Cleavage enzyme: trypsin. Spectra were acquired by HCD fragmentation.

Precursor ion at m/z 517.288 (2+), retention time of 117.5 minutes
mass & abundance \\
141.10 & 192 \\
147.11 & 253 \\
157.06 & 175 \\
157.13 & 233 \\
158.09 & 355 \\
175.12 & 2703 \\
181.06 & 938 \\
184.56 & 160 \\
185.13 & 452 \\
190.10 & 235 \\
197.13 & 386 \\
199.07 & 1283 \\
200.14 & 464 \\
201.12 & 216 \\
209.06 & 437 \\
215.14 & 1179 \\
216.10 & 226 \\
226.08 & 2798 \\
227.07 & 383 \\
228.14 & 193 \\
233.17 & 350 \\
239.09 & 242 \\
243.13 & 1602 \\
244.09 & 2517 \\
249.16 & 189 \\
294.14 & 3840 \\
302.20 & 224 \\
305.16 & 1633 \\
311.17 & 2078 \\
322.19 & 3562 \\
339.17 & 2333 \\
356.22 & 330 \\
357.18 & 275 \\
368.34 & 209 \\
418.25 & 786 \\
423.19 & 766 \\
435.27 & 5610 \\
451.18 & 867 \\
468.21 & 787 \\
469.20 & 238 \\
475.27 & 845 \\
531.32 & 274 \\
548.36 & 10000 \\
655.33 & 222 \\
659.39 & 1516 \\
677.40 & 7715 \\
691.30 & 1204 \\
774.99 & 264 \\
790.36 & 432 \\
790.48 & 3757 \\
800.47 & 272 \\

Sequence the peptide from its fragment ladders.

Given a precursor m/z of 517.288 and a charge of 2+, the neutral mass equals 1032.561 Da.

y fragments, read from the C-terminus, starting with one water and one proton (19.018):
y1 175.12: +156.10 = R
y2 322.19: +147.07 = F
y3 435.27: +113.08 = L/I
y4 548.36: +113.09 = L/I
y5 677.40: +129.04 = E
y6 790.48: +113.08 = L/I
From the final y ion to the whole peptide (MH+): 243.09 = a gap that may be D + Q, or E + N, or G + W (this step gives no order)

The b-ion series, read from the N-terminus, with a start of 1.007 (one proton):
b2 244.09: +243.08 = a gap that may be D + Q, or E + N, or G + W (this step gives no order)
b3 357.18: +113.09 = L/I

Combined: <gap 243.08>LELLFR. These steps give only the mass of each gap. L stands for leucine or isoleucine, which have the same mass.

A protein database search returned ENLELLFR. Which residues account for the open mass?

243.08: EN, 243.086 by calculation
Total: 1032.560 Da calculated, 1032.561 Da from the precursor.

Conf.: 99%
Peaks accounted for:
| m/z | ion |
|---|---|
| 548.36 | y4 |
| 677.40 | y5 |
| 435.27 | y3 |
| 790.48 | y6 |
| 322.19 | y2 |
| 226.08 | b2-H2O |
| 175.12 | y1 |
| 244.09 | b2 |
| 339.17 | b3-H2O |
| 305.16 | y2-NH3 |
| 243.13 | internal LE |
| 659.39 | y5-H2O |
| 215.14 | internal LE-CO |
| 468.21 | b4-H2O |
| 418.25 | y3-NH3 |
| 200.14 | internal NL-CO |
| 227.07 | b2-NH3 |
| 158.09 | y1-NH3 |
| 357.18 | b3 |
| 216.10 | a2 |
| 228.14 | internal NL |